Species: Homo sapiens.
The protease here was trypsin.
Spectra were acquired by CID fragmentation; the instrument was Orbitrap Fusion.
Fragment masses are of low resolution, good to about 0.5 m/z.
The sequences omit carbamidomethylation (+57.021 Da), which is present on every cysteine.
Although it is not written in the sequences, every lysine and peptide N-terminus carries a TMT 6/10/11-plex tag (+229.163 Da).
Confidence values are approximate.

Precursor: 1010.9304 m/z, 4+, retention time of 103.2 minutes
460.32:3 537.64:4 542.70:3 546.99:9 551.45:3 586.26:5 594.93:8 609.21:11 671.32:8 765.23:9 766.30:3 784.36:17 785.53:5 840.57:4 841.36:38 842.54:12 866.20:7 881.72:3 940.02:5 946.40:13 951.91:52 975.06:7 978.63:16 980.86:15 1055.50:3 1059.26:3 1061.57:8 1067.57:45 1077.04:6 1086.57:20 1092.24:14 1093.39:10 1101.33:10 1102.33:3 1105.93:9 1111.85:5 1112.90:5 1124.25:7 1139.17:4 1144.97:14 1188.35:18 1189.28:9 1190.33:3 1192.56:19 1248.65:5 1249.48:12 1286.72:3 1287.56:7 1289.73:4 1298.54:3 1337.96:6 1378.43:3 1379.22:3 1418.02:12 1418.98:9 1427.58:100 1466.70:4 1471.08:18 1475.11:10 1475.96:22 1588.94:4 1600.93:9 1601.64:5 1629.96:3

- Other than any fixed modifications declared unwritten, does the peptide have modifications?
  No, there is none to report.

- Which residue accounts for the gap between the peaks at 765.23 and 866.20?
  Measured gap 100.97 versus residue mass 101.05: a match to threonine (T).

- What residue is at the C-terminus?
  R, arginine.

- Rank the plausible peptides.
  {"ETPNLGPYSPCVLCACNGHSETCDPETGVCNCR": "99%"}

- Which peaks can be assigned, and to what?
  - 951.91: y24^3
- 1067.57: y27^3
- 841.36: b6
- 1086.57: y28^3
- 1192.56: y20^2
- 1188.35: b9
- 784.36: b5
- 980.86: y25^3
- 1092.24: y9
- 842.54: b6 iso1
- 1418.02: b23^2 or y24-18^2
- 609.21: y4
- 1093.39: y9 iso1
- 1475.11: b24^2
- 1101.33: b8 or b18-18^2
- 1600.93: y27^2
- 1189.28: b9 iso1
- 765.23: y6
- 546.99: y9^2
- 671.32: b4
- 866.20: y7
- 1077.04: y18^2
- 940.02: y16^2
- 785.53: b5 iso1
- 460.32: b2
- 1298.54: y22^2
- 1378.43: y23^2

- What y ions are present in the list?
  y4, y6, y7, y9, y16, y18, y20, y22, y23, y24, y25, y27 and y28.

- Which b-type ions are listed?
  b2, b4, b5, b6, b9 and b24.

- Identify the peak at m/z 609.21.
  The ion observed at m/z 609.21 is y4. It represents the last 4 residues (CNCR), charge 1+.